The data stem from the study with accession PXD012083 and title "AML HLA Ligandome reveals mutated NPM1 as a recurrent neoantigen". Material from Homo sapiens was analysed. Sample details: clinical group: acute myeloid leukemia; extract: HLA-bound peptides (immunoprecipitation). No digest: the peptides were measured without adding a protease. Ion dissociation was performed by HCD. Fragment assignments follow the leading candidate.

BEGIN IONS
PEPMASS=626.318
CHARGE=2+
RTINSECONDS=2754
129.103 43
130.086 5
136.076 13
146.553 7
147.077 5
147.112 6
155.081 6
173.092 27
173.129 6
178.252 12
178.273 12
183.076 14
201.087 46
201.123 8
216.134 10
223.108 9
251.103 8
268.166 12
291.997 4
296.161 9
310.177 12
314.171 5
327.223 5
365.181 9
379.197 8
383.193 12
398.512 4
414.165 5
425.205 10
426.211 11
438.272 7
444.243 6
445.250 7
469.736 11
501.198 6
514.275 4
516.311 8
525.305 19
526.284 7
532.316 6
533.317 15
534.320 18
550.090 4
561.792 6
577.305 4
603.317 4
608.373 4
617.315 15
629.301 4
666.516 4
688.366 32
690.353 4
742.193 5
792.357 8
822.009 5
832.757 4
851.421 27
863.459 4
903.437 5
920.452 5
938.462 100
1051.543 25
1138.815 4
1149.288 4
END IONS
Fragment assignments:
* 129.10 = y1-18
* 130.09 = y1-17
* 136.08 = Imm-Y
* 147.11 = y1
* 173.09 = a2
* 173.13 = int(IS-28)
* 183.08 = b2-18
* 201.09 = b2
* 201.12 = int(IS)
* 216.13 = int(SK)
* 223.11 = int(SY-28)
* 251.10 = int(SY)
* 296.16 = b3-18
* 310.18 = y2
* 314.17 = b3
* 379.20 = int(YSK)
* 383.19 = b4-18
* 414.17 = int(SYY)
* 426.21 = y6^2
* 438.27 = y3
* 469.74 = y7^2
* 501.20 = int(SYYS)
* 525.31 = y4
* 526.28 = y8^2
* 561.79 = y9^2
* 617.32 = precursor-18^2
* 688.37 = y5
* 851.42 = y6
* 920.45 = y7-18
* 938.46 = y7
* 1051.54 = y8
Peptide call: EAISYYSKYK
Probability correct: 99%
Formula: C59H86N12O18; Theoretical neutral mass: 1250.6183 Da; Explained intensity: 70%; Bonds covered: 9 of 9; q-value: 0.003; Source protein: Trafficking protein particle complex subunit 9 (TRAPPC9, Q96Q05); Organism: Homo sapiens